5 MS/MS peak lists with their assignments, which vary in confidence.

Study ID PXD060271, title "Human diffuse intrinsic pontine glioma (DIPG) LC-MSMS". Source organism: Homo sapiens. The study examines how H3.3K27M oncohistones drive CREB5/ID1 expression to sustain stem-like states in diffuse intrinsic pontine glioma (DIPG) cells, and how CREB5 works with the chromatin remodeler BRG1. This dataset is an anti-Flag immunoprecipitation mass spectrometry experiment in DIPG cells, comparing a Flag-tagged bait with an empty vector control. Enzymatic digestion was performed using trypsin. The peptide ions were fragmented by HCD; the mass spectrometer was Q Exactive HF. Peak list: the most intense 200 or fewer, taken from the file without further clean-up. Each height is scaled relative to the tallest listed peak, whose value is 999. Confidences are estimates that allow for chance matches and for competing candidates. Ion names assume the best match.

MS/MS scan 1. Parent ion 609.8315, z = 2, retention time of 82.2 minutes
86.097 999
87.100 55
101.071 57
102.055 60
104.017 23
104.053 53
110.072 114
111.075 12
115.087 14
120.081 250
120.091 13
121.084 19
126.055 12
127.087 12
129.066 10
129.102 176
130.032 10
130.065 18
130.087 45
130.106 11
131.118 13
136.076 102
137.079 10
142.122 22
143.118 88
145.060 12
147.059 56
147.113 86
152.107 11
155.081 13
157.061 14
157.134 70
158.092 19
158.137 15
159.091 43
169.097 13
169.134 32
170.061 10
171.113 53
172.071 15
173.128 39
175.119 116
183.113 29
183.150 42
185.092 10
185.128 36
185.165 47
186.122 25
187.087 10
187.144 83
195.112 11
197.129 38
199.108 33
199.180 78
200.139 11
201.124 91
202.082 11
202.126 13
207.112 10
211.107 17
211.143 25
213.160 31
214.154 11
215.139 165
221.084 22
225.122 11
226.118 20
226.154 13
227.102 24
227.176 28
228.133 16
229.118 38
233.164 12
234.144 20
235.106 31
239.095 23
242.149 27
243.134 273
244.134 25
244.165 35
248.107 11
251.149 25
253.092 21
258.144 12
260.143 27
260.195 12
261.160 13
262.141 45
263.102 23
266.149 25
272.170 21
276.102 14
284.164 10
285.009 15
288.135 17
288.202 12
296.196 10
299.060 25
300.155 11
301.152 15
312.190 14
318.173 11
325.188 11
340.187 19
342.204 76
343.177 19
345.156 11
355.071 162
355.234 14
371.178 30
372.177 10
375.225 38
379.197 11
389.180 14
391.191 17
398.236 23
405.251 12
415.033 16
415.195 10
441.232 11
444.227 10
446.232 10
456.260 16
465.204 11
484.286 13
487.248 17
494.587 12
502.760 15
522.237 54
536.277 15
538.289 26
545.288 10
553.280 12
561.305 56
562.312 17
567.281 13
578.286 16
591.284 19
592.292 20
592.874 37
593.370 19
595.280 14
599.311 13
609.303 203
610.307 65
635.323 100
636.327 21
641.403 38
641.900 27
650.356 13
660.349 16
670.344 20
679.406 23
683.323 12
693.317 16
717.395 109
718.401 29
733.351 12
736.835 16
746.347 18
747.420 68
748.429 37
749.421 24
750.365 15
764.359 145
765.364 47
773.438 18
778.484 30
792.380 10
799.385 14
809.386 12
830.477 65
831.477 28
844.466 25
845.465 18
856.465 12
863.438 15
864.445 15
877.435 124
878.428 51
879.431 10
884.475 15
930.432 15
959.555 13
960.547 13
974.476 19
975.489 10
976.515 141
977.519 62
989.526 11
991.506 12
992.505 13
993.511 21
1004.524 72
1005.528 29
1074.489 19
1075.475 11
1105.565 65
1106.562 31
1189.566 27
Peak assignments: 147.113 = y1 +K, 262.141 = y2 +D, 375.225 = y3 +L, 561.305 = y4 +W, 717.395 = y6 +GV, 830.477 = y7 +L, 1004.524 = y8 +C(pam), 502.760 = y8++, 1105.565 = y9 +T, 215.139 = b2 +LT, 129.102 = y1-H2O, 130.087 = y1-NH3, 197.129 = b2-H2O, 371.178 = b3-H2O, 187.144 = a2, 343.177 = int(GVW), 444.227 = int(C(pam)LGV), 456.260 = int(LGVW), 86.097 = Imm-L/I, 159.091 = Imm-W, 87.100 = Imm-L/I 13C, 562.312 = y4 13C, 718.401 = y6 13C, 831.477 = y7 13C, 1005.528 = y8 13C, 1106.562 = y9 13C
Best hit: LTC(pam)LGVWLDK
Confidence: very likely

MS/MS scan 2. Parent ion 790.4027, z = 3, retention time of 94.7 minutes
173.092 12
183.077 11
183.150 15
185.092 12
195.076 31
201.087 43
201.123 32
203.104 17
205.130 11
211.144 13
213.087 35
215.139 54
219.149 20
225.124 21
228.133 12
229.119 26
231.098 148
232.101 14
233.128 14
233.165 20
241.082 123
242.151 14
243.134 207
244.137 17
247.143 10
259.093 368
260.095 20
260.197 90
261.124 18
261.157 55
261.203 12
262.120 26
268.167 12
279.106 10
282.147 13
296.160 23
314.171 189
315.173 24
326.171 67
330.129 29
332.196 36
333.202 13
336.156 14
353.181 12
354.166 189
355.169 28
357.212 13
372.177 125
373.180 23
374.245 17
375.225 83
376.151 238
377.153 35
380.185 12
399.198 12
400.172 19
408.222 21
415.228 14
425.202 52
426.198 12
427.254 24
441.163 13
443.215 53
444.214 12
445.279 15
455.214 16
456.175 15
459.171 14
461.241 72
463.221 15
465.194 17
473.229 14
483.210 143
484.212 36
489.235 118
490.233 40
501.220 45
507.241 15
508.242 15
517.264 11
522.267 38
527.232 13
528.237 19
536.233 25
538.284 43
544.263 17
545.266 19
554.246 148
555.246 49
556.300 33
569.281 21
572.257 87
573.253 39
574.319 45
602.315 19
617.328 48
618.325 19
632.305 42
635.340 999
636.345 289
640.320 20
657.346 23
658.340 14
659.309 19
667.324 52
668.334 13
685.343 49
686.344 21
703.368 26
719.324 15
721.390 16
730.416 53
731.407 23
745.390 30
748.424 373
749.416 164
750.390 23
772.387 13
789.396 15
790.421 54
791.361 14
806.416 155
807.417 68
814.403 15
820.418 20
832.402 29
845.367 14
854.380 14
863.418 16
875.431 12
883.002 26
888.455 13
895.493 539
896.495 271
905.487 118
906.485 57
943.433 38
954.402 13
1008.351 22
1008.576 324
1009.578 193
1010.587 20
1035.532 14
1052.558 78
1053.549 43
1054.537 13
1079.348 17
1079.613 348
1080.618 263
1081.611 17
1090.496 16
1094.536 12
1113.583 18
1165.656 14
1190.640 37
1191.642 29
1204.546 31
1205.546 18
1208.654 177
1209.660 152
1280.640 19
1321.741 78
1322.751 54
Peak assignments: 261.157 = y2 +NK, 408.222 = y3 +F, 522.267 = y4 +N, 635.340 = y5 +L, 806.416 = y7 +GN, 905.487 = y8 +V, 1052.558 = y9 +F, 1165.656 = y10 +L, 573.253 = b5, 943.433 = b9, 1090.496 = b10 +F, 1204.546 = b11 +N, 888.455 = y8-NH3, 1035.532 = y9-NH3, 426.198 = b4-H2O, 854.380 = b8-H2O, 399.198 = int(GNLN), 632.305 = int(PTTAFN), 636.345 = y5 13C, 807.417 = y7 13C, 906.485 = y8 13C, 1205.546 = b11 13C
Best hit: (cam)-VEGTEPTTAFNLFVGNLNFNK
Confidence: toss-up
Next best: VEGTE(cam)PTTAFNLFVGNLNFNK - long shot
The site of the modification is ambiguous.

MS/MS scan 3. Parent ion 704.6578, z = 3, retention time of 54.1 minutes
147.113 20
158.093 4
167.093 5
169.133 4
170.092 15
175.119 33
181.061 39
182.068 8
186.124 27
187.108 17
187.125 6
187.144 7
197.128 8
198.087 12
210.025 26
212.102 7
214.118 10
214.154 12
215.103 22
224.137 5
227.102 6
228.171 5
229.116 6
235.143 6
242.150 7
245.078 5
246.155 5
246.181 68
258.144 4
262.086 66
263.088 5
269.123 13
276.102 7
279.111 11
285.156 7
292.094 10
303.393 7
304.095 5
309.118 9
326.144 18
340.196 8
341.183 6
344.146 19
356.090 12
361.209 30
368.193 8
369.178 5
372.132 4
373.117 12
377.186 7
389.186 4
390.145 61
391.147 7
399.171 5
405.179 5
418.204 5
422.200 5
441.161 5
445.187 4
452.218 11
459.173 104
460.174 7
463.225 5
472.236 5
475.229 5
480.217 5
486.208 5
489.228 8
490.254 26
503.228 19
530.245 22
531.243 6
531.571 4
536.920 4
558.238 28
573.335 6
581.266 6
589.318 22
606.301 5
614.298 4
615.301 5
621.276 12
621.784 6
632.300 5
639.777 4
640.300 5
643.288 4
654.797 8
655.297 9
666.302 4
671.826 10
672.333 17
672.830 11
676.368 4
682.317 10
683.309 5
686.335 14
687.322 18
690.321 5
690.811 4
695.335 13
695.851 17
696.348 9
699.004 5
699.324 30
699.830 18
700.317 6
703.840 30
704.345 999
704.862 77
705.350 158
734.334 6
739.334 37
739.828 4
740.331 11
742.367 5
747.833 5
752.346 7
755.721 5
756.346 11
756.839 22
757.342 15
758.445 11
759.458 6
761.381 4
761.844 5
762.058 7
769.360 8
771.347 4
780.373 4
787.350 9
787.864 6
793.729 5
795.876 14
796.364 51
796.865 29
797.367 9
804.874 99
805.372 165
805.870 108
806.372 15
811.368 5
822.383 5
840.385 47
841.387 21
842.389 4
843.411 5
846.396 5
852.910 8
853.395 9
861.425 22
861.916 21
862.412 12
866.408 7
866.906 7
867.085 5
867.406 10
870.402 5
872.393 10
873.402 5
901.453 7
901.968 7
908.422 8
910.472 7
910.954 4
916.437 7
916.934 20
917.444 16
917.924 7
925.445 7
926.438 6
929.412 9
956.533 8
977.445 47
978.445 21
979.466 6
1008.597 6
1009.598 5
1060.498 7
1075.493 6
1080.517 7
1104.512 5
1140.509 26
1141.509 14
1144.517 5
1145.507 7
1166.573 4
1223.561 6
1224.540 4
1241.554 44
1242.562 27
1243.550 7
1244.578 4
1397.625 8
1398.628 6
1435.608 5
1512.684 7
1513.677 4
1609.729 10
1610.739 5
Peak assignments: 175.119 = y1 +R, 418.204 = y3 +QD, 581.266 = y4 +Y, 682.317 = y5 +T, 739.334 = y6 +G, 840.385 = y7 +T, 977.445 = y8 +H, 489.228 = y8++, 1140.509 = y9 +Y, 1241.554 = y10 +T, 621.276 = y10++, 699.324 = y12++ +GV, 1512.684 = y13 +N(deam), 756.839 = y13++, 1609.729 = y14 +P, 805.372 = y14++, 861.916 = y15++ +L, 262.086 = b2 +NM(ox), 390.145 = b3 +Q, 503.228 = b4 +L, 158.093 = y1-NH3, 822.383 = y7-H2O, 480.217 = y8-H2O++, 1224.540 = y10-NH3, 690.321 = y12-H2O++, 690.811 = y12-NH3++, 747.833 = y13-H2O++, 796.364 = y14-H2O++, 852.910 = y15-H2O++, 916.934 = y16-H2O++, 198.087 = b2-CH4SO, 326.144 = b3-CH4SO, 372.132 = b3-H2O, 373.117 = b3-NH3, 486.208 = b4-NH3, 853.395 = b8-H2O, 214.154 = int(QL-CO), 242.150 = int(QL), 258.144 = int(GVT), 276.102 = int(M(ox)Q), 369.178 = int(PN(deam)GV), 389.186 = int(M(ox)QL), 263.088 = b2 13C, 391.147 = b3 13C, 699.830 = y12++ 13C, 740.331 = y6 13C, 757.342 = y13++ 13C, 796.865 = y14-H2O++ 13C, 797.367 = y14-H2O++ 13C2, 805.870 = y14++ 13C, 806.372 = y14++ 13C2, 841.387 = y7 13C, 842.389 = y7 13C2, 862.412 = y15++ 13C, 978.445 = y8 13C, 1141.509 = y9 13C, 1242.562 = y10 13C, 1513.677 = y13 13C, 1610.739 = y14 13C
Best hit: NM(ox)QLPN(deam)GVTYHTGTYQDR
Confidence: likely
Next best: NM(ox)QLPNGVTYHTGTYQDR selected as M+1 - long shot
Either deamidation, or the instrument picked a heavier isotope.

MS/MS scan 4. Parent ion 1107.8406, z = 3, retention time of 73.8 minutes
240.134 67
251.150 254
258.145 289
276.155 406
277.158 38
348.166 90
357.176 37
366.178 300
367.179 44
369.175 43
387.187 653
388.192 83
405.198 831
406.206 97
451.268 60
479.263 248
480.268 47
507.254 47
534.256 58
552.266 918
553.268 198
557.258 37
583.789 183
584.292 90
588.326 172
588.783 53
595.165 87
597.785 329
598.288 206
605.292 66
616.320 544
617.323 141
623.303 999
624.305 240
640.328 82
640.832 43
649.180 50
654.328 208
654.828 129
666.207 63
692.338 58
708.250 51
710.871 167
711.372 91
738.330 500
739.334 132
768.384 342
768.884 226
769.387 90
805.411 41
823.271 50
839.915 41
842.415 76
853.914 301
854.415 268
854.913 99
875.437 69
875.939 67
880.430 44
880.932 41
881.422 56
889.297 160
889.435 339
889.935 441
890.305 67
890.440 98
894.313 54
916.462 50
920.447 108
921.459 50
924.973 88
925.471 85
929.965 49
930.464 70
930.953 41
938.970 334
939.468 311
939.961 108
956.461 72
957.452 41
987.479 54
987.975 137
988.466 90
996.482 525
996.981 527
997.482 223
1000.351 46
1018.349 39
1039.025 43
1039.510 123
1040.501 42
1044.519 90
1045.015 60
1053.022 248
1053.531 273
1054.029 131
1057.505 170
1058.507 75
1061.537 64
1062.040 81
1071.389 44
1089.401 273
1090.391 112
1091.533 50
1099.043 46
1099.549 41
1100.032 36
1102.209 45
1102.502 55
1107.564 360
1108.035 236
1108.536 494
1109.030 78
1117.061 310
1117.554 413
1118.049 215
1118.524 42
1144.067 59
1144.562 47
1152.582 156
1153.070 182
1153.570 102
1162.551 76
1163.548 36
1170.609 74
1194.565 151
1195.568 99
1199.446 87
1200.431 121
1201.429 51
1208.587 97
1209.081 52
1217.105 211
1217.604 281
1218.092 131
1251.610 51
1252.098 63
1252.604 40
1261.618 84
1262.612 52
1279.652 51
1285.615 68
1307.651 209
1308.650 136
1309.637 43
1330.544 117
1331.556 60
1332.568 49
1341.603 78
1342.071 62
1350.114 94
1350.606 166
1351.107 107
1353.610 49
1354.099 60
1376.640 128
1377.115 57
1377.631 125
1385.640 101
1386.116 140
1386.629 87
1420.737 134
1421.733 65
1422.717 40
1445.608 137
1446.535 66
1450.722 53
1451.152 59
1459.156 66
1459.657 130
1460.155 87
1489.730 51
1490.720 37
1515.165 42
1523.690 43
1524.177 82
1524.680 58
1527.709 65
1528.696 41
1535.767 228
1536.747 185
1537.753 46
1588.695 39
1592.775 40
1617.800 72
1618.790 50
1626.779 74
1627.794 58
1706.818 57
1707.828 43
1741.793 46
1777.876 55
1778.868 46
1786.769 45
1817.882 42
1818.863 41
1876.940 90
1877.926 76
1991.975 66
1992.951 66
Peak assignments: 276.155 = y2 +EK, 405.198 = y3 +E, 552.266 = y4 +F, 623.303 = y5 +A, 738.330 = y6 +D, 1089.401 = y9 +AEC(triox), 1330.544 = y11 +LQ, 1353.610 = y24++, 251.150 = b2 +HI, 366.178 = b3 +D, 479.263 = b4 +I, 240.134 = b4++, 616.320 = b5 +H, 842.415 = b7 +PE, 956.461 = b8 +N, 1057.505 = b9 +T, 1194.565 = b10 +H, 597.785 = b10++, 1307.651 = b11 +I, 654.328 = b11++, 1420.737 = b12 +L, 710.871 = b12++, 1535.767 = b13 +D, 768.384 = b13++, 1592.775 = b14 +G, 1706.818 = b15 +N, 853.914 = b15++, 1777.876 = b16 +A, 889.435 = b16++, 1876.940 = b17 +V, 938.970 = b17++, 1991.975 = b18 +D, 996.482 = b18++, 1053.022 = b19++ +L, 1117.061 = b20++ +Q, 1152.582 = b21++ +A, 1217.105 = b22++ +E, 1350.114 = b24++ +C(triox)D, 1459.156 = b26++ +AF, 1523.690 = b27++ +E, 258.145 = y2-H2O, 387.187 = y3-H2O, 534.256 = y4-H2O, 605.292 = y5-H2O, 1000.351 = y8-H2O, 1071.389 = y9-H2O, 1199.446 = y10-H2O, 1200.431 = y10-NH3, 348.166 = b3-H2O, 588.783 = b10-H2O++, 880.430 = b16-H2O++, 929.965 = b17-H2O++, 930.464 = b17-NH3++, 987.479 = b18-H2O++, 987.975 = b18-NH3++, 1044.519 = b19-NH3++, 1144.067 = b21-NH3++, 1208.587 = b22-NH3++, 1341.603 = b24-NH3++, 1377.115 = b25-NH3++, 1515.165 = b27-NH3++, 451.268 = a4, 588.326 = a5, 1279.652 = a11, 357.176 = int(DLQ), 692.338 = int(PENTHI), 277.158 = y2 13C, 367.179 = b3 13C, 388.192 = y3-H2O 13C, 480.268 = b4 13C, 553.268 = y4 13C, 598.288 = b10++ 13C, 617.323 = b5 13C, 624.305 = y5 13C, 654.828 = b11++ 13C, 711.372 = b12++ 13C, 739.334 = y6 13C, 768.884 = b13++ 13C, 769.387 = b13++ 13C2, 854.415 = b15++ 13C, 854.913 = b15++ 13C2, 880.932 = b16-H2O++ 13C, 889.935 = b16++ 13C, 890.440 = b16++ 13C2, 939.468 = b17++ 13C, 996.981 = b18++ 13C, 997.482 = b18++ 13C2, 1045.015 = b19-NH3++ 13C, 1053.531 = b19++ 13C, 1054.029 = b19++ 13C2, 1058.507 = b9 13C, 1117.554 = b20++ 13C, 1118.049 = b20++ 13C2, 1144.562 = b21-NH3++ 13C, 1195.568 = b10 13C, 1201.429 = y10-NH3 13C, 1209.081 = b22-NH3++ 13C, 1217.604 = b22++ 13C, 1308.650 = b11 13C, 1331.556 = y11 13C, 1332.568 = y11 13C2, 1350.606 = b24++ 13C, 1351.107 = b24++ 13C2, 1421.733 = b12 13C, 1459.657 = b26++ 13C, 1460.155 = b26++ 13C2, 1707.828 = b15 13C, 1778.868 = b16 13C
Best hit: HIDIHPENTHILDGNAVDLQAEC(triox)DAFEEK
Confidence: very likely

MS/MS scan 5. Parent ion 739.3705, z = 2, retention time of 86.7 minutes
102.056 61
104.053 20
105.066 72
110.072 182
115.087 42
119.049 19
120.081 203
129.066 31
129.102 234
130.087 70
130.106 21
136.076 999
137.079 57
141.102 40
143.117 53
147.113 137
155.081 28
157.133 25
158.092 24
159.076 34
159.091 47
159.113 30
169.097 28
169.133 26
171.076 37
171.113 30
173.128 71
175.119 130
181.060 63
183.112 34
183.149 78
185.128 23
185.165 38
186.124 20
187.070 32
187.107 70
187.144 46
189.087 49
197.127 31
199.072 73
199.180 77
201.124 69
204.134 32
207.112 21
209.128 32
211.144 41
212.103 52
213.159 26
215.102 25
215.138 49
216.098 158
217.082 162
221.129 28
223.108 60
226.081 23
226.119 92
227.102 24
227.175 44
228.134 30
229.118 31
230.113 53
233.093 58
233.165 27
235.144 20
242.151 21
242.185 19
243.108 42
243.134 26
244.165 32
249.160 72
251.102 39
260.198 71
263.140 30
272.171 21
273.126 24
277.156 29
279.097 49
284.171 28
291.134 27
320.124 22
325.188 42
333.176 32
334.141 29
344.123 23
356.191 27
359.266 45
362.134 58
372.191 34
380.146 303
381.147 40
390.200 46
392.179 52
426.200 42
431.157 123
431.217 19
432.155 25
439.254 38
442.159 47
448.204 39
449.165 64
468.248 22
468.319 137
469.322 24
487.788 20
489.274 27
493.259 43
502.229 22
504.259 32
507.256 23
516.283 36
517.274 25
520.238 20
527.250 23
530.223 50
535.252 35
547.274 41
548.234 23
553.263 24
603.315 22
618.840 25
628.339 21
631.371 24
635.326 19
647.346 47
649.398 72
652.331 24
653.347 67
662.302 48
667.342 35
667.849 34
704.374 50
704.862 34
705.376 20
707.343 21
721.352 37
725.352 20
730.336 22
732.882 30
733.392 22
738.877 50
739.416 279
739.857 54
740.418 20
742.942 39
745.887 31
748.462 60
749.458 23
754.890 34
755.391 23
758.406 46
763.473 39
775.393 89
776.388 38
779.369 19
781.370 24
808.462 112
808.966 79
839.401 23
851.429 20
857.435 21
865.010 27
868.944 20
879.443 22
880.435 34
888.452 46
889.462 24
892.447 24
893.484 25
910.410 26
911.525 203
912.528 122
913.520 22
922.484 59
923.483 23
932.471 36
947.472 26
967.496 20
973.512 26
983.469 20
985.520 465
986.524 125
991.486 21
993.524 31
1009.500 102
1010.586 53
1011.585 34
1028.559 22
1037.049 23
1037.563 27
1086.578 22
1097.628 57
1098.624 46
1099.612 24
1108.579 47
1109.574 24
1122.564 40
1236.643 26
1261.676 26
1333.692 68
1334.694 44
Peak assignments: 147.113 = y1 +K, 333.176 = y2 +E(cam), 448.204 = y3 +D, 547.274 = y4 +V, 662.302 = y5 +D, 775.393 = y6 +L, 985.520 = y8 +PL, 493.259 = y8++, 1261.676 = y10 +YI, 217.082 = b2 +TD, 380.146 = b3 +Y, 129.102 = y1-H2O, 130.087 = y1-NH3, 967.496 = y8-H2O, 199.072 = b2-H2O, 362.134 = b3-H2O, 189.087 = a2, 392.179 = int(DYI), 439.254 = int(PLLD), 653.347 = int(PLLDVD), 136.076 = Imm-Y, 130.106 = y1-H2O 13C, 137.079 = Imm-Y 13C, 381.147 = b3 13C, 986.524 = y8 13C
Best hit: TDYIPLLDVDE(cam)K
Confidence: toss-up